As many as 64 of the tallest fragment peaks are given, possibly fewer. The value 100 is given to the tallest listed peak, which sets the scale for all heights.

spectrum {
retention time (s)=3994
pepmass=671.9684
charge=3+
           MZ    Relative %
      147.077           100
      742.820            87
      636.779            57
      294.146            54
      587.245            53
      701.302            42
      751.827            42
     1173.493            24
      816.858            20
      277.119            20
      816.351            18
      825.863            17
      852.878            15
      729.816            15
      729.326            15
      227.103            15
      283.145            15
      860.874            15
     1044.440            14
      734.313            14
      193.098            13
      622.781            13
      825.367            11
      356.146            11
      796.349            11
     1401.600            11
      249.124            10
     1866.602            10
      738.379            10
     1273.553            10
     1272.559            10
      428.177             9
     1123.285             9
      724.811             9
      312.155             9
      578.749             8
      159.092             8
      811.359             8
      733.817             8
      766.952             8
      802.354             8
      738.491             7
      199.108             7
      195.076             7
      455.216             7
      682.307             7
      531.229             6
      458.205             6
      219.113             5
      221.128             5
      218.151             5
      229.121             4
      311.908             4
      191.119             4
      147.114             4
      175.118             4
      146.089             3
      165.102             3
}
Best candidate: PEEVHHGEEEVETFAFQ 99%
Modifications: none; Molecular formula: C89H124N22O32; Backbone bonds with an ion: 13 of 16; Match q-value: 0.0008
Interpreted peaks: 147.077 y1+; 742.820 b13-H2O++; 636.779 b11++; 294.146 y2+; 587.245 b10++; 701.302 b12++; 751.827 b13++; 1173.493 b10+; 816.858 b14-H2O++ isotope; 277.119 y2-NH3+; 816.351 b14-H2O++; 825.863 b14++ isotope; 729.326 b6+; 227.103 b2+; 860.874 b15++; 1044.440 b9+; 825.367 b14++; 356.146 b3+; 1401.600 b12+; 249.124 TF internal; 1273.553 b11+ isotope; 1272.559 b11+; 199.108 a2+; 455.216 b4+; 458.205 b8++; 219.113 FA internal; 221.128 TF-CO internal; 229.121 EV internal; 191.119 FA-CO internal

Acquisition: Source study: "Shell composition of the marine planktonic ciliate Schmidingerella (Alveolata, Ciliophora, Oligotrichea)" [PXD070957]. Sample details: organism: Schmidingerella; strain: SPMC 176; material: shells; medium: artificial seawater with f/2 medium, fed Heterocapsa triquetra and Isochrysis galbana; extract: proteinase K then trypsin digest. Cleavage enzyme: trypsin. Tandem mass spectra were obtained on Q Exactive by means of HCD fragmentation.